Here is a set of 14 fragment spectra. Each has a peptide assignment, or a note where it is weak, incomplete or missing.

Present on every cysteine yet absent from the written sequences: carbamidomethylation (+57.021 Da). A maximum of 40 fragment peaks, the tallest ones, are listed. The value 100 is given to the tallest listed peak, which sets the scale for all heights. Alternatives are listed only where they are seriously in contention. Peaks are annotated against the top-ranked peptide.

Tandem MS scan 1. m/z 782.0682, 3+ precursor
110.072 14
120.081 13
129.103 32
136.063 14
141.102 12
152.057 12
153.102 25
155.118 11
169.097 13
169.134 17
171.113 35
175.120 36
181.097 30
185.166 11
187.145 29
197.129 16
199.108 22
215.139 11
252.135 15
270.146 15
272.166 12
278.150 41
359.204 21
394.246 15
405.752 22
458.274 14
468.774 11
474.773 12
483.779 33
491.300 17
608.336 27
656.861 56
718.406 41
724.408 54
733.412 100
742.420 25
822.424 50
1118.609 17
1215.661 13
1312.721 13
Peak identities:
- y1 +R, 175.120
- y8, 822.424
- y11 +PAK, 1118.609
- y12 +P, 1215.661
- y12++, 608.336
- y13 +P, 1312.721
- y13++, 656.861
- b2 +TP, 199.108
- b2-H2O, 181.097
- b3-H2O, 278.150
- a2, 171.113
- int PTA-H2O, 252.135
- int PTA, 270.146
- int PPAK, 394.246
- int PPPAK, 491.300
- imm H, 110.072
Hits:
  TPPVVAST[+79.9663]PTPPPAKPTAPSHGR isolated at M+1 (confidence 35%)
  TPPVVAS[+79.9663]TPTPPPAKPTAPSHGR isolated at M+1 (confidence 25%)
  TPPVVASTPT[+79.9663]PPPAKPTAPSHGR isolated at M+1 (confidence 20%)
  T[+79.9663]PPVVASTPTPPPAKPTAPSHGR isolated at M+1 (confidence 5%)
The doubt is over which residue is modified.
Organism: Neurospora crassa

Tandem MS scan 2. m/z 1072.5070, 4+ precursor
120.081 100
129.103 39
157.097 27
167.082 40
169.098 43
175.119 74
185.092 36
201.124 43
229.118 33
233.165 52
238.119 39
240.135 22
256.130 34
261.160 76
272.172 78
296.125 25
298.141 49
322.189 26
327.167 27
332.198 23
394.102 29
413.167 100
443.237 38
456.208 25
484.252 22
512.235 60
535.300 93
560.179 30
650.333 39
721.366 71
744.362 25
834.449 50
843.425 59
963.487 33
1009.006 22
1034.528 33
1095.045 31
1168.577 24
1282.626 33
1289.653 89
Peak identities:
- y1 +R, 175.119
- y2 +F, 322.189
- y4 +NV, 535.300
- y5 +D, 650.333
- y6 +A, 721.366
- y7 +L, 834.449
- y8 +E, 963.487
- y9 +A, 1034.528
- y12 +PSA, 1289.653
- y18++, 1009.006
- y20++ +GD, 1095.045
- y21++ +F, 1168.577
- y23++ +VE, 1282.626
- b2 +FL, 261.160
- b3 +A, 332.198
- b7, 744.362
- b8 +V, 843.425
- a2, 233.165
- int PS-CO, 157.097
- int PS-H2O, 167.082
- int AP, 169.098
- int PS, 185.092
- int VE-CO, 201.124
- int VE, 229.118
- int PSA-H2O, 238.119
- int APA, 240.135
- int PSA, 256.130
- int PAE, 298.141
- int PSAA, 327.167
- int PDT[+79.9663], 394.102
- int PAED, 413.167
- int PSAAE, 456.208
- int PAEDV, 512.235
- imm F, 120.081
Hits:
  FLAPAEDVPDT[+79.9663]PSSTIVEFGDTDRNQLPSAAELADNVFR isolated at M+2 (confidence 50%)
  FLAPAEDVPDTPS[+79.9663]STIVEFGDTDRNQLPSAAELADNVFR isolated at M+2 (confidence 15%)
  FLAPAEDVPDTPSS[+79.9663]TIVEFGDTDRNQLPSAAELADNVFR isolated at M+2 (confidence 15%)
  FLAPAEDVPDTPSST[+79.9663]IVEFGDTDRNQLPSAAELADNVFR isolated at M+2 (confidence 5%)
The doubt is over which residue is modified.
Organism: Neurospora crassa

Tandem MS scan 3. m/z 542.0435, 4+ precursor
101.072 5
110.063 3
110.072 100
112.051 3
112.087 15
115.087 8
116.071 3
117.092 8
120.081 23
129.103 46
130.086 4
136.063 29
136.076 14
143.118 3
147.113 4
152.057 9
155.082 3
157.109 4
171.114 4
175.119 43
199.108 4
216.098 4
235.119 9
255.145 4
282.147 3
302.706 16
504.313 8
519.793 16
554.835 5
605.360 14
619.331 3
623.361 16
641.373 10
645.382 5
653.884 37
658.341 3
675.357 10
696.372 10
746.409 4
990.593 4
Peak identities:
- y1 +R, 175.119
- y9++, 504.313
- y10++ +T, 554.835
- y11++ +T, 605.360
- y12++ +P, 653.884
- y1-H2O, 157.109
- y9-NH3, 990.593
- y12-NH3++, 645.382
- b7-H3PO4, 623.361
- int PT-CO, 171.114
- int PT, 199.108
- int HP, 235.119
- imm Q, 101.072
- imm H, 110.072
- imm R-NH3, 112.087
Hits:
  RAS[+79.9663]AALAHPTTPVRPQAALR isolated at M+1 (confidence 90%)
Mods: phosphorylation on S3
Monoisotopic mass: 2163.1426 Da
Share of listed intensity explained: 53%
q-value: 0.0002
Organism: Neurospora crassa

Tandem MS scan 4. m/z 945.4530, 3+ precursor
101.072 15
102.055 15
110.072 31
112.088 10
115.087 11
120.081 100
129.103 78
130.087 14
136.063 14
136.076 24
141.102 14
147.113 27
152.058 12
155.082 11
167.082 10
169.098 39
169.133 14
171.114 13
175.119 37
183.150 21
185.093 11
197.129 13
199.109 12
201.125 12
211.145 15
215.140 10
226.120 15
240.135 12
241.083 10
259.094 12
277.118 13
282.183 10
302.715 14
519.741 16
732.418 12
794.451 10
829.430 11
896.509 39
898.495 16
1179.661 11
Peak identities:
- y1 +K, 147.113
- y6, 732.418
- b2 +VP, 197.129
- b10++, 519.741
- y1-H2O, 129.103
- y1-NH3, 130.087
- y8-H3PO4, 898.495
- y11-H3PO4, 1179.661
- a2, 169.133
- int PLA, 282.183
- imm E, 102.055
- imm H, 110.072
- imm F, 120.081
Hits:
  VPAHS[+79.9663]PLANAFEELPALPS[+79.9663]PHTLHK isolated at M+1 (confidence 85%)
Mods: phosphorylation on S5 and phosphorylation on S19
Monoisotopic mass: 2832.3401 Da
Share of listed intensity explained: 45%
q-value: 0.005
Organism: Neurospora crassa

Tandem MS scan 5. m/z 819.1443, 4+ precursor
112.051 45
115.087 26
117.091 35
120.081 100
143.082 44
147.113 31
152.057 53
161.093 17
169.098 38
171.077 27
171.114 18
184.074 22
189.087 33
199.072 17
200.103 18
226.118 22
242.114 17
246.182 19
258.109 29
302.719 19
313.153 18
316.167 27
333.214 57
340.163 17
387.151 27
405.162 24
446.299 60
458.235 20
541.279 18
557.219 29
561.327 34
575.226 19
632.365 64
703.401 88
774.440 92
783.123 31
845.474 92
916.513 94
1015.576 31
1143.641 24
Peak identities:
- y1 +K, 147.113
- y2 +V, 246.182
- y3 +S, 333.214
- y4 +L, 446.299
- y5 +D, 561.327
- y6 +A, 632.365
- y7 +A, 703.401
- y8 +A, 774.440
- y9 +A, 845.474
- y10 +A, 916.513
- y11 +V, 1015.576
- y13 +GA, 1143.641
- b2 +ST, 189.087
- b4 +SE, 405.162
- b2-H2O, 171.077
- b3-H2O, 258.109
- b4-H2O, 387.151
- b6-H3PO4, 575.226
- a2, 161.093
- int AA-CO, 115.087
- int AA, 143.082
- int PA, 169.098
- int AV, 171.114
- int AAG, 200.103
- int PAF, 316.167
- imm F, 120.081
Hits:
  STSEST[+79.9663]PTPTTPAFAATATSAAGAVAAAAADLSVK isolated at M+1 (confidence 25%)
  STSESTPT[+79.9663]PTTPAFAATATSAAGAVAAAAADLSVK isolated at M+1 (confidence 20%)
  STSESTPTPTT[+79.9663]PAFAATATSAAGAVAAAAADLSVK isolated at M+1 (confidence 20%)
  STSESTPTPT[+79.9663]TPAFAATATSAAGAVAAAAADLSVK isolated at M+1 (confidence 5%)
The doubt is over which residue is modified.

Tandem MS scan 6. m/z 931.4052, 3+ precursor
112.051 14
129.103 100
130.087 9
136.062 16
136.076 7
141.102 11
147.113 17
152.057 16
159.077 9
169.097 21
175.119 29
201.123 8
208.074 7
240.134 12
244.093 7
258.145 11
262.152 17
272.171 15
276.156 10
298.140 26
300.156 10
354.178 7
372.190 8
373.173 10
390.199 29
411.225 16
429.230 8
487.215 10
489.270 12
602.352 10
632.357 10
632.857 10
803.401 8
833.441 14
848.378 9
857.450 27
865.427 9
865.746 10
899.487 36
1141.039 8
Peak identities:
- y1 +K, 147.113
- y2 +E, 276.156
- y3 +N, 390.199
- y4 +V, 489.270
- y5 +L, 602.352
- y8 +PAE, 899.487
- b4, 372.190
- b5 +D, 487.215
- y1-H2O, 129.103
- y1-NH3, 130.087
- y2-H2O, 258.145
- y3-NH3, 373.173
- b3-NH3, 298.140
- b4-H2O, 354.178
- a2, 159.077
- int PAEL, 411.225
Hits:
  GEKGDS[+79.9663]SAGSRPDSAT[+79.9663]EVPAELVNEK isolated at M+2 (confidence 10%)
  GEKGDSS[+79.9663]AGSRPDSAT[+79.9663]EVPAELVNEK isolated at M+2 (confidence 10%)
  GEKGDSSAGSRPDS[+79.9663]AT[+79.9663]EVPAELVNEK isolated at M+2 (confidence 10%)
  GEKGDS[+79.9663]SAGSRPDS[+79.9663]ATEVPAELVNEK isolated at M+2 (confidence 10%)
The doubt is over which residue is modified.

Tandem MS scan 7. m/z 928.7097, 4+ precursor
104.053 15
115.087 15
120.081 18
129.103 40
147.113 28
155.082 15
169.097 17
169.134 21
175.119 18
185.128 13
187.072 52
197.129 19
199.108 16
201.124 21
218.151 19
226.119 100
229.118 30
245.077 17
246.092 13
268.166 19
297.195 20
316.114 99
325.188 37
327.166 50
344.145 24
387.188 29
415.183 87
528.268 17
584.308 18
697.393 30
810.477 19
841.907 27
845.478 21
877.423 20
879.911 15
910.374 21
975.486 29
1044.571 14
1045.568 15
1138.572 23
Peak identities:
- y1 +K, 147.113
- b2 +AD, 187.072
- b3 +E, 316.114
- b4 +V, 415.183
- b5 +I, 528.268
- y1-H2O, 129.103
- y16-H3PO4++, 841.907
- y17-H3PO4++, 877.423
- y19-H3PO4++, 975.486
- y22-H3PO4++, 1138.572
- a4, 387.188
- int PGA, 226.119
- int IPG, 268.166
- int PGAV, 325.188
- int PQT, 327.166
- int DEV, 344.145
Hits:
  ADEVIPGAVSTALLPQTPVAPESES[+79.9663]EPSRPATATNK isolated at M+1 (confidence 35%)
  ADEVIPGAVSTALLPQTPVAPES[+79.9663]ESEPSRPATATNK isolated at M+1 (confidence 25%)
  ADEVIPGAVSTALLPQTPVAPESESEPSRPAT[+79.9663]ATNK isolated at M+1 (confidence 10%)
  ADEVIPGAVSTALLPQTPVAPESESEPS[+79.9663]RPATATNK isolated at M+1 (confidence 10%)
The doubt is over which residue is modified.

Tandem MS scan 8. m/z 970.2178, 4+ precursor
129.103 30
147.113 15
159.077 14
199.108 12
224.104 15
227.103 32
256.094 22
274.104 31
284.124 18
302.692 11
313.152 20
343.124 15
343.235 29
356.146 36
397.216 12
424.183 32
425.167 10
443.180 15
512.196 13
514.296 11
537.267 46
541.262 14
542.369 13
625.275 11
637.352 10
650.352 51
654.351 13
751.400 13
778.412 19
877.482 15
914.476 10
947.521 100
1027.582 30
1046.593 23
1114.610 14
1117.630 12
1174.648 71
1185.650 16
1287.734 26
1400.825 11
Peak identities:
- y1 +K, 147.113
- y3 +PV, 343.235
- y5 +AK, 542.369
- y10, 1027.582
- y10++, 514.296
- y11 +S, 1114.610
- y12 +A, 1185.650
- y18++, 914.476
- b2 +AS, 159.077
- b3 +D, 274.104
- y1-H2O, 129.103
- b3-H2O, 256.094
- int PEE, 356.146
- int PEES, 443.180
Hits:
  ASDAS[+79.9663]PEMEQVKGNELAIVPEESSIASPSSVDAKPVK isolated at M+1 (confidence 80%)

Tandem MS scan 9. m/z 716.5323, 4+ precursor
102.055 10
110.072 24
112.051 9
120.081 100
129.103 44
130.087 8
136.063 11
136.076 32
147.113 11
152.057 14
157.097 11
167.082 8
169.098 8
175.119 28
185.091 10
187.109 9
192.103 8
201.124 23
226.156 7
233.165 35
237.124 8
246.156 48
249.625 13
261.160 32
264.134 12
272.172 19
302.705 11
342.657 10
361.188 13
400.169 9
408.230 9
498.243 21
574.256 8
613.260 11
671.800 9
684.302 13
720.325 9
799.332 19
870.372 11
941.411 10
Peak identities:
- y1 +R, 175.119
- y2 +A, 246.156
- y3 +D, 361.188
- y4 +H, 498.243
- y4++, 249.625
- y6 +AD, 684.302
- y6++, 342.657
- y7 +D, 799.332
- y7++, 400.169
- y8 +A, 870.372
- y9 +A, 941.411
- int PS-CO, 157.097
- int PS-H2O, 167.082
- int PS, 185.091
- imm H, 110.072
- imm F, 120.081
Hits:
  S[+79.9663]SSFHRPRS[+79.9663]PSM[+15.9949]DDSAAADADHDAR isolated at M+1 (confidence 20%)
  SS[+79.9663]SFHRPRS[+79.9663]PSM[+15.9949]DDSAAADADHDAR isolated at M+1 (confidence 10%)
  SSS[+79.9663]FHRPRS[+79.9663]PSM[+15.9949]DDSAAADADHDAR isolated at M+1 (confidence 10%)
  SSSFHRPRS[+79.9663]PS[+79.9663]M[+15.9949]DDSAAADADHDAR isolated at M+1 (confidence 5%)
The doubt is over which residue is modified.

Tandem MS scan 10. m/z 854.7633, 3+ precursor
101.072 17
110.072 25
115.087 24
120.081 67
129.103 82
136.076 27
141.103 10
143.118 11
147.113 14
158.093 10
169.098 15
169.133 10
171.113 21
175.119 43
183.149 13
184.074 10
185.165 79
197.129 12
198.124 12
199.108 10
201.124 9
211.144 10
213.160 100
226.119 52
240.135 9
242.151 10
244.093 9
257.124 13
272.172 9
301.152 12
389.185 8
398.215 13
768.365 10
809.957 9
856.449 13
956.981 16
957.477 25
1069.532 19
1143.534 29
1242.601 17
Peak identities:
- y1 +R, 175.119
- y7, 957.477
- y9 +GE, 1143.534
- y10 +V, 1242.601
- b2 +VL, 213.160
- y1-NH3, 158.093
- y17-H3PO4++, 956.981
- y19-H3PO4++, 1069.532
- a2, 185.165
- int PV-CO, 169.133
- int IP-CO, 183.149
- int PV, 197.129
- int PQ-CO, 198.124
- int IP, 211.144
- int PQ, 226.119
- int PQY, 389.185
- imm Q, 101.072
- imm F, 120.081
- imm Y, 136.076
Hits:
  VLIPQYGGS[+79.9663]PVKVGEEEYTLFR isolated at M+1 (confidence 90%)
Mods: phosphorylation on S9
Monoisotopic mass: 2560.2615 Da
Share of listed intensity explained: 63%
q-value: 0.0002
Organism: Neurospora crassa

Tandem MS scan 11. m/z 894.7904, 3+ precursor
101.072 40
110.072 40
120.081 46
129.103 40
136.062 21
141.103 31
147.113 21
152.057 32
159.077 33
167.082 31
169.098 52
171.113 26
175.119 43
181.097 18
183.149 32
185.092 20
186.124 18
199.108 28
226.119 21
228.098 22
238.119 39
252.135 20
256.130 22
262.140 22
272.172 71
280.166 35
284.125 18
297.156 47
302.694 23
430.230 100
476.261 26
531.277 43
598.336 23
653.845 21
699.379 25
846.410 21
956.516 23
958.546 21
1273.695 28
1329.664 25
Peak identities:
- y1 +R, 175.119
- y2 +P, 272.172
- b2 +SP, 185.092
- b14, 1273.695
- y6-H3PO4, 598.336
- y7-H3PO4, 699.379
- y10-H3PO4, 956.516
- b2-H2O, 167.082
- int PAS-H2O, 238.119
- int PAS, 256.130
- imm H, 110.072
Hits:
  SPVAALSHPASIAAPASVGSLTGSIS[+79.9663]PR isolated at M+1 (confidence 40%)
  SPVAALSHPASIAAPASVGSLTGS[+79.9663]ISPR isolated at M+1 (confidence 10%)
The doubt is over which residue is modified.

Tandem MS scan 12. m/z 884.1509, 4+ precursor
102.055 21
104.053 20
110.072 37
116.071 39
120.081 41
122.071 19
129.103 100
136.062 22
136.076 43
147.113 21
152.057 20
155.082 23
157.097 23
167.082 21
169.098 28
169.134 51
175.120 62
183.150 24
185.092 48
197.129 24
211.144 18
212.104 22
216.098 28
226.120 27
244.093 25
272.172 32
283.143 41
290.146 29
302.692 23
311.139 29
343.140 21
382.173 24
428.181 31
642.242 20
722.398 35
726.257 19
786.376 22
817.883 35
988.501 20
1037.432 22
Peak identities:
- y1 +P, 116.071
- y6, 726.257
- b2 +YF, 311.139
- b3 +A, 382.173
- y2-H3PO4, 185.092
- a2, 283.143
- int GGE, 244.093
- int PSGGE, 428.181
- imm E, 102.055
- imm M, 104.053
- imm F, 120.081
- imm Y, 136.076
Hits:
  YFATTAAAQATGPLM[+15.9949]GAATEAGNPVPSGGEPMNTS[+79.9663]P isolated at M+2 (confidence 25%)

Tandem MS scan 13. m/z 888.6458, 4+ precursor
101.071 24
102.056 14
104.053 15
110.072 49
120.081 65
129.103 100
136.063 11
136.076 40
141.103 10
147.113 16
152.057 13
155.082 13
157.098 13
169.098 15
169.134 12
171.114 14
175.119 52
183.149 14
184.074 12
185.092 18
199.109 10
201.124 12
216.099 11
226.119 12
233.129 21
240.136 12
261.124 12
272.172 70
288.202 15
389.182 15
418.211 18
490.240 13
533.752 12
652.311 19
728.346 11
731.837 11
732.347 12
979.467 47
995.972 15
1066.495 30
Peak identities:
- y1 +R, 175.119
- y2 +P, 272.172
- y5 +HNE, 652.311
- y6+++ +E, 261.124
- y8 +PT, 979.467
- y8++, 490.240
- y9 +S, 1066.495
- y9++, 533.752
- y18++, 995.972
- b4, 418.211
- b2-NH3, 199.109
- b15-H3PO4++, 731.837
- int AP-CO, 141.103
- int PG, 155.082
- int PS-CO, 157.098
- int AP, 169.098
- int PS, 185.092
- int QS, 216.099
- int PYQ, 389.182
- imm Q, 101.071
- imm E, 102.056
- imm M, 104.053
- imm H, 110.072
- imm Y, 136.076
Hits:
  KSMAPSMASASGMRS[+79.9663]PPTPGSPYQSPTEHNEPR isolated at M+1 (confidence 45%)
  KSMAPS[+79.9663]MASASGMRSPPTPGSPYQSPTEHNEPR isolated at M+1 (confidence 20%)
  KSMAPSMAS[+79.9663]ASGMRSPPTPGSPYQSPTEHNEPR isolated at M+1 (confidence 10%)
  KSMAPSMASAS[+79.9663]GMRSPPTPGSPYQSPTEHNEPR isolated at M+1 (confidence 10%)
The doubt is over which residue is modified.
Organism: Neurospora crassa

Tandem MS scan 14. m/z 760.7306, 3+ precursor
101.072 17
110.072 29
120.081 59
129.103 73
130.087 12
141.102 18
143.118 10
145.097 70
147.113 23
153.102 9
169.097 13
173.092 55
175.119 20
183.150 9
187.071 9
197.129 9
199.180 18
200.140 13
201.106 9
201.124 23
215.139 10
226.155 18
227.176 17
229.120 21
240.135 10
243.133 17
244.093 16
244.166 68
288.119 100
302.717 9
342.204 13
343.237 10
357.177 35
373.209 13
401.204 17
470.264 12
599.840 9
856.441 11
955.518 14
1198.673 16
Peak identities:
- y1 +K, 147.113
- y2 +P, 244.166
- y3 +V, 343.237
- b2 +TA, 173.092
- b3 +D, 288.119
- b4 +L, 401.204
- y1-H2O, 129.103
- y1-NH3, 130.087
- y2-H2O, 226.155
- y11-H3PO4, 1198.673
- y11-H3PO4++, 599.840
- a2, 145.097
- a4, 373.209
- int AD, 187.071
- int VP, 197.129
- int LL-CO, 199.180
- int DL-CO, 201.124
- int LE-CO, 215.139
- int LL, 227.176
- int DL, 229.120
- int LE, 243.133
- int EN, 244.093
- int DLL, 342.204
- int LEN, 357.177
- int LLEN, 470.264
Hits:
  TADLLLENLPMYGS[+79.9663]PLKVPK isolated at M+1 (confidence 90%)
Mods: phosphorylation on S14
Monoisotopic mass: 2278.1684 Da
Share of listed intensity explained: 73%
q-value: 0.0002
Organism: Neurospora crassa

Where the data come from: The sample material stems from Neurospora crassa. Digestion protease: trypsin. Acquisition was done on Q Exactive.